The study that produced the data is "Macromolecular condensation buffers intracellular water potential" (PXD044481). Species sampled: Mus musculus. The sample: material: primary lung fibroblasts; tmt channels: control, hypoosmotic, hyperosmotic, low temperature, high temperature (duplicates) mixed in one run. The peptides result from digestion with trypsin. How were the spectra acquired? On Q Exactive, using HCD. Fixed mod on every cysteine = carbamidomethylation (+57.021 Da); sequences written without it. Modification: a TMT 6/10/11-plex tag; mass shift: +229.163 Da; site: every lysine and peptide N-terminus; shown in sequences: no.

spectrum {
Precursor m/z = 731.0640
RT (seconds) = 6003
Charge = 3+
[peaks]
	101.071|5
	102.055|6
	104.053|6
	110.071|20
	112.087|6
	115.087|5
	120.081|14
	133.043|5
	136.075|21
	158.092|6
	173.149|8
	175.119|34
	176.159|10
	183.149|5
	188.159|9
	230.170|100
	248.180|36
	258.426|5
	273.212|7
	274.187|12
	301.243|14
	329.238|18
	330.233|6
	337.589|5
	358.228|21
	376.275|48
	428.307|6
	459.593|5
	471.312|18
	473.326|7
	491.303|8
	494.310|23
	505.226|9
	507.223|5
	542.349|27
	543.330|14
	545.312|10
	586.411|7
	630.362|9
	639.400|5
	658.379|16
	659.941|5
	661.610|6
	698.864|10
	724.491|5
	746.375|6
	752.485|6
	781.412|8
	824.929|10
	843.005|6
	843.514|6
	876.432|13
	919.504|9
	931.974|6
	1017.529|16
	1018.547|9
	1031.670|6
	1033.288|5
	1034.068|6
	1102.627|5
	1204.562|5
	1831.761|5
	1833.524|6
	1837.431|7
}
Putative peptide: VVDSMDNVDKVVQER (confident)
Calculated mass: 2190.1720 Da
Error: -0.8 ppm
Share of listed intensity explained: 40%
Backbone bonds with an ion: 8 of 14
Protein match: Large ribosomal subunit protein uL29m (Mrpl47, Q8K2Y7)
Location: 137-151
Species: Mus musculus
Neutral mass: 2190.170 Da
Residues the ladder does not order: M5-D6, N7-D9, V11-E14
Fragment annotation: 175.119: y1, 494.310: y6++, 658.379: y9++, 824.929: y12++, 931.974: y14++, 329.238: b1, 428.307: b2, 543.330: b3, 630.362: b4, 876.432: b6, 1204.562: b9, 781.412: b10++, 158.092: y1-NH3, 301.243: a1, 101.071: immonium Q, 102.055: immonium E, 104.053: immonium M, 112.087: immonium R-NH3, 230.170: whole tag